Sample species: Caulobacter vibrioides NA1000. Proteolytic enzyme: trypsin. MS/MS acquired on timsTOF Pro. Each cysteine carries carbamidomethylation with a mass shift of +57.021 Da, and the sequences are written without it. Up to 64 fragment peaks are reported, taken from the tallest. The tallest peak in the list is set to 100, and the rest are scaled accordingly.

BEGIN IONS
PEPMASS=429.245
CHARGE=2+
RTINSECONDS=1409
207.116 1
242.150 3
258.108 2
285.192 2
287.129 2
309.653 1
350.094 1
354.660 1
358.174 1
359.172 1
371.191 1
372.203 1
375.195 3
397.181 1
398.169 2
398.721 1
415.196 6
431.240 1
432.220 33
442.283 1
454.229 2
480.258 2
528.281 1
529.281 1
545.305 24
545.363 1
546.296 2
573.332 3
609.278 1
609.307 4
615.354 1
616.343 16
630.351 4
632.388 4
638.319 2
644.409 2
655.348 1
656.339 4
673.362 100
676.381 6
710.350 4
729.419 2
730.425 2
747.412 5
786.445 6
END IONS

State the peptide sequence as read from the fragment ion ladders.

Since the precursor at m/z 429.245 has charge 2+, its neutral mass is 856.475 Da.

y series, reading in from the C-terminus, initial value water plus a proton (19.018):
y? 375.195: +356.177 = a gap of unknown composition
y? 432.220: +57.025 = G
y? 545.305: +113.085 = L/I
y? 616.343: +71.038 = A
y? 673.362: +57.019 = G
y? 786.445: +113.083 = L/I
Subtract the last y ion from the whole peptide (MH+): 71.04 = A

Sequence with mass gaps: ALGALG{356.177}. Mass does not tell L from I, so L stands for either.

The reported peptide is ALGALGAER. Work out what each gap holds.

AER weighs 356.181, for the gap of 356.177.
The peptide's calculated mass is 856.477 Da.

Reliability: very strong, 99%
Fragment assignments: y7 (673.362) | y4 (432.220) | y5 (545.305) | y6 (616.343) | y8 (786.445) | y4-NH3 (415.196) | y7-NH3 (656.339) | b3 (242.150) | y3 (375.195) | int GAE (258.108) | int LGAE (371.191) | y7-H2O (655.348) | y3-NH3 (358.174) | y5-NH3 (528.281)